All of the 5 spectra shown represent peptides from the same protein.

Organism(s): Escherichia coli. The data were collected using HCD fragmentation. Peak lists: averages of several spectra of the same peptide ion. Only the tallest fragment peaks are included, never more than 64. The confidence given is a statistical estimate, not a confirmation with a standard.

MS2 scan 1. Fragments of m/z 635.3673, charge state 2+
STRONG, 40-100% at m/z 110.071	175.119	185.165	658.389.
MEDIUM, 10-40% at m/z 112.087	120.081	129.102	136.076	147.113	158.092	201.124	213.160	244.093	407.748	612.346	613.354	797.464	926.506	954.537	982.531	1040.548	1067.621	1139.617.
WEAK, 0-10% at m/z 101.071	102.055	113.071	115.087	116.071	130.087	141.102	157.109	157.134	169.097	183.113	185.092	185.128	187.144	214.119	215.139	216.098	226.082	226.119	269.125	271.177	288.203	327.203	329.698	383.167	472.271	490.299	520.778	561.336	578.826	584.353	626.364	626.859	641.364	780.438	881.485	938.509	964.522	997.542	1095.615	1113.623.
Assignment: LVNERPATTLR (0.99)
What each peak is: y1 (175.12); y6 (658.39); a2 (185.17); y9-NH3 (1040.55); b2 (213.16); a10 (1067.62); y1-NH3 (158.09); y7²⁺ (407.75); b5 (612.35); Imm-R-NH3 (112.09); int(NE) (244.09); y7-NH3 (797.46); b9 (982.53); a9 (954.54); y8-NH3 (926.51); y10-NH3 (1139.62); int(PA) (169.10); int(PA-CO) (141.10); p-NH3²⁺ (626.86); b3 (327.20); int(TL) (215.14); b10 (1095.62); y2-NH3 (271.18); int(TL-CO) (187.14); int(NE-CO) (216.10); p-H2O²⁺ (626.36); Imm-E (102.06); y6-NH3 (641.36); y2 (288.20); y9-NH3²⁺ (520.78); b9-H2O (964.52); a5 (584.35); y5 (561.34); int(VN) (214.12); b8 (881.49); y1-H2O (157.11); y6²⁺ (329.70); y4 (490.30); int(NE-H2O) (226.08); y10²⁺ (578.83); b7 (780.44); y8²⁺ (472.27)

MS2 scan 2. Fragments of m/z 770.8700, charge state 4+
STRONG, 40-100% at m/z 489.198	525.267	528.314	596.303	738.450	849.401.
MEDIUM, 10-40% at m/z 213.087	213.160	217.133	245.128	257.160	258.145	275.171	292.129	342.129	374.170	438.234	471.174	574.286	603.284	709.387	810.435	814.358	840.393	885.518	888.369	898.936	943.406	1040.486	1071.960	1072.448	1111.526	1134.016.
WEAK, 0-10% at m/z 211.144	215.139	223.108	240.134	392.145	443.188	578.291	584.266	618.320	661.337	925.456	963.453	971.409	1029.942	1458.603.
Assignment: LVPFEDLPDEEVGSRELDDDTLASYQK (0.99)
What each peak is: y5 (596.30); int(PFED) (489.20); y4 (525.27); y15²⁺ (849.40); int(PFE) (374.17); y6 (709.39); int(PDEE) (471.17); int(PDE) (342.13); b2 (213.16); y2-NH3 (258.15); y3 (438.23); y16²⁺ (898.94); y2 (275.17); y7 (810.44); y20²⁺ (1134.02); y2-H2O (257.16); y15-H2O²⁺ (840.39); y9 (1040.49); int(FED) (392.15); y8 (925.46); y5-H2O (578.29)

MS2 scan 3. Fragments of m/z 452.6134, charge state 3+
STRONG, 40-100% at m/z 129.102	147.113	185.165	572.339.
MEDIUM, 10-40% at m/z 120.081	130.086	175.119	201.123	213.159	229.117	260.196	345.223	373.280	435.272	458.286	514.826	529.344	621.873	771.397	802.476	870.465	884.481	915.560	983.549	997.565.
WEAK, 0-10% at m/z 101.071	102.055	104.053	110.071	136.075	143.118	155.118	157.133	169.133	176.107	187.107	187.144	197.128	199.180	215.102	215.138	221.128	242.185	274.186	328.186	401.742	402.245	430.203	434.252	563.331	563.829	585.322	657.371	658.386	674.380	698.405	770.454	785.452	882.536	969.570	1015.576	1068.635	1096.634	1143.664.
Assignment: LVDLIGRTDLLK (0.99)
What each peak is: a2 (185.17); y10²⁺ (572.34); y1 (147.11); y1-H2O (129.10); y1-NH3 (130.09); y11²⁺ (621.87); int(DL-CO) (201.12); y9²⁺ (514.83); b2 (213.16); y7 (802.48); y2 (260.20); y8 (915.56); int(DL) (229.12); y8²⁺ (458.29); y3 (373.28); b9 (983.55); b3 (328.19); b10 (1096.63); y3²⁺ (187.14); int(VD-CO) (187.11); int(VD) (215.10); y7-NH3 (785.45); y7²⁺ (401.74); int(GRTD) (430.20); a10 (1068.64); y10-NH3²⁺ (563.83); y2-H2O (242.19); y10 (1143.66); y10-H2O²⁺ (563.33)

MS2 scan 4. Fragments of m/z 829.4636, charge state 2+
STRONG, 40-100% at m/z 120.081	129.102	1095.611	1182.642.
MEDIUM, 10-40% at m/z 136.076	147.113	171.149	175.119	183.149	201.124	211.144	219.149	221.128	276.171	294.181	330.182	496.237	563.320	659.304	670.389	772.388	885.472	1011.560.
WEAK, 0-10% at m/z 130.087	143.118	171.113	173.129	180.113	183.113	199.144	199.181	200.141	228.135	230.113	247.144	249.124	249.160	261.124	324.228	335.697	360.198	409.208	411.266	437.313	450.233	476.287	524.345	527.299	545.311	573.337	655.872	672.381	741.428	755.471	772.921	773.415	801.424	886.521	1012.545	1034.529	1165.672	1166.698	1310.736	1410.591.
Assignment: LSFKSPILLYSDFK (0.99)
What each peak is: y1-H2O (129.10); Imm-F (120.08); y9 (1095.61); y10 (1182.64); y2-H2O (276.17); Imm-Y (136.08); y2 (294.18); b5 (563.32); y5 (659.30); int(PI-CO) (183.15); b2 (201.12); y6 (772.39); y1 (147.11); y4 (496.24); y7 (885.47); b3-H2O (330.18); int(PI) (211.14); a2 (173.13); y11 (1310.74); b4 (476.29); y1-NH3 (130.09); int(PIL) (324.23); y11²⁺ (655.87); b5-H2O (545.31); y13²⁺ M+1 (773.42); int(SFKS) (450.23); int(SPIL) (411.27); y3 (409.21); int(PILL) (437.31); b2-H2O (183.11); y13²⁺ (772.92); b10-NH3²⁺ (573.34)

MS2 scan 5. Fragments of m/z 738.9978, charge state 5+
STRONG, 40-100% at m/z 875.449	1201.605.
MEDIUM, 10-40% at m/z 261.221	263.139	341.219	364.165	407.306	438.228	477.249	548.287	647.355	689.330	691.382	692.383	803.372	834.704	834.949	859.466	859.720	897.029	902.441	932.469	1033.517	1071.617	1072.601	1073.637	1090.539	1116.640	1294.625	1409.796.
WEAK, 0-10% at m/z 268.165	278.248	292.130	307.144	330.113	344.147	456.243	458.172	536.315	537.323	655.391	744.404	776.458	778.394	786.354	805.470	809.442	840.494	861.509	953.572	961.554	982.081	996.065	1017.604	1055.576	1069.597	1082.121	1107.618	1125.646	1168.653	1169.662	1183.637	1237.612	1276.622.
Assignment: LQVDGGLKTGVDIIKAAILGAESFGFGTGPMVALGC[Carbamidomethyl]K (0.99)
What each peak is: y8 (875.45); y9 (932.47); y5 (548.29); y11 (1090.54); y3 (364.17); y6 (647.36); y4 (477.25); y8²⁺ (438.23); b18²⁺ (897.03); y10 (1033.52); b3 (341.22); b14 (1409.80); b23-H2O²⁺ (1116.64); y13 (1294.63); b20²⁺ (982.08); b23²⁺ (1125.65); b17²⁺ (840.49); b21²⁺ (1017.60); y7 (778.39); b22²⁺ (1082.12); y13-H2O (1276.62); b19²⁺ (953.57); y2 (307.14); int(SFG) (292.13); b12 (1183.64); y12 (1237.61); b4 (456.24)

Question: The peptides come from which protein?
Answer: Glutamate synthase [NADPH] large chain (gltB, P09831).

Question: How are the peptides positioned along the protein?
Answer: LVPFEDLPDEEVGSRELDDDTLASYQK (433-459), LSFKSPILLYSDFK (550-563), LVNERPATTLR (821-831), LQVDGGLKTGVDIIKAAILGAESFGFGTGPMVALGCK (1067-1103), LVDLIGRTDLLK (1159-1170).

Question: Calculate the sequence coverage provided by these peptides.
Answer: Covered: 101 of 1486 residues = 7%.